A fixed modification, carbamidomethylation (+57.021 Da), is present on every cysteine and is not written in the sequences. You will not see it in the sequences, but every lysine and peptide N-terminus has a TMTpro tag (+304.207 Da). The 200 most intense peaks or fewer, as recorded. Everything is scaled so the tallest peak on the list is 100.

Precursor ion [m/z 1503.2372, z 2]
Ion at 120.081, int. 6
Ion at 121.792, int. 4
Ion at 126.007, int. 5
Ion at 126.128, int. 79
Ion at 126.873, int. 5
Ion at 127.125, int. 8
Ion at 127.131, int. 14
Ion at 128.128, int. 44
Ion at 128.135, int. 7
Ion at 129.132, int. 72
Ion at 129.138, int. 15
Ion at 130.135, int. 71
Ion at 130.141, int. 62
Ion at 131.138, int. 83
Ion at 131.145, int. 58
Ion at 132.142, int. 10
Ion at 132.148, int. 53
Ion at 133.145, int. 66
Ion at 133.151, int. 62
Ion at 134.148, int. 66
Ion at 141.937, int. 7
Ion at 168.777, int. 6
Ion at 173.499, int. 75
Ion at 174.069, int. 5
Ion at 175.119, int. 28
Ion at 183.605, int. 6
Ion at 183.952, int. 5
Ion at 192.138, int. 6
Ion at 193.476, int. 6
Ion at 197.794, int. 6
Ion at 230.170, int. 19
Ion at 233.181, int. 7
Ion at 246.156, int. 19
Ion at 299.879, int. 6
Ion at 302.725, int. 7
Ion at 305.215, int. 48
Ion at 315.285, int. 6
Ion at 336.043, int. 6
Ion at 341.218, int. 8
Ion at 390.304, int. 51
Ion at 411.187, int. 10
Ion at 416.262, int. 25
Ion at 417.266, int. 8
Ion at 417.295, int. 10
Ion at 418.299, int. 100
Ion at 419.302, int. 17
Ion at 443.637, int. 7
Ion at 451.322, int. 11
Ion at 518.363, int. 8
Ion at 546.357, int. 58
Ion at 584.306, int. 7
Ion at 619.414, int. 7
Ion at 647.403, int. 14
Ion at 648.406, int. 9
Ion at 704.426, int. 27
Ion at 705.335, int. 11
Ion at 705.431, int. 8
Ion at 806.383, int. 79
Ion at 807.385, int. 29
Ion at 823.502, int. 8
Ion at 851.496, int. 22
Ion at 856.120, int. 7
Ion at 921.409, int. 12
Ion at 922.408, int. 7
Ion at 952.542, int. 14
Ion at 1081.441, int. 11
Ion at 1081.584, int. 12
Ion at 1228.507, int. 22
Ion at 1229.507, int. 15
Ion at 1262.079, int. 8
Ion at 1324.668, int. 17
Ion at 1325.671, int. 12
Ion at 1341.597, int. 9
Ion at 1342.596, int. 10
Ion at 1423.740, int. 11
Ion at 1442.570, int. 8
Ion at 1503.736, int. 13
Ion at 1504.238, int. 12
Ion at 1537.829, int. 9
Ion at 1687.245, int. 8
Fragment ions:
175.12  y1+ +R
246.16  y2+ +A
416.26  y4+ +AV
705.34  y6+ +CE
806.38  y7+ +T
921.41  y8+ +D
1081.44  y9+ +C
1228.51  y10+ +F
1341.60  y11+ +I
418.30  b1+ +L
546.36  b2+ +Q
647.40  b3+ +T
704.43  b4+ +G
851.50  b5+ +F
952.54  b6+ +T
1081.58  b7+ +E
1324.67  b9+ +NE
1423.74  b10+ +V
390.30  a1+
518.36  a2+
619.41  a3+
823.50  a5+
341.22  int(VLQ)
120.08  imm F
305.22  intact tag
126.13  reporter ion
127.13  reporter ion
127.13  reporter ion
128.13  reporter ion
128.14  reporter ion
129.13  reporter ion
129.14  reporter ion
130.14  reporter ion
130.14  reporter ion
131.14  reporter ion
131.15  reporter ion
132.14  reporter ion
132.15  reporter ion
133.15  reporter ion
133.15  reporter ion
134.15  reporter ion
417.27  y4+ M+1
419.30  b1+ M+1
648.41  b3+ M+1
705.43  b4+ M+1
807.39  y7+ M+1
922.41  y8+ M+1
1229.51  y10+ M+1
1325.67  b9+ M+1
1342.60  y11+ M+1
Suggested sequence: LQTGFTENEVLQIFCDTCEAVAR
How sure: 99%
Bonds covered: 18 of 22; Protein's organism: Rattus norvegicus; Precursor neutral mass: 3004.460 Da; Order not shown by the fragments: N8-E9, L11-Q12, C18-E19, A20-V21

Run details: The sample derives from Rattus norvegicus. Conditions of this sample: material: whole brain. The proteins had been digested by trypsin. MS/MS on Orbitrap Fusion, fragmentation by HCD.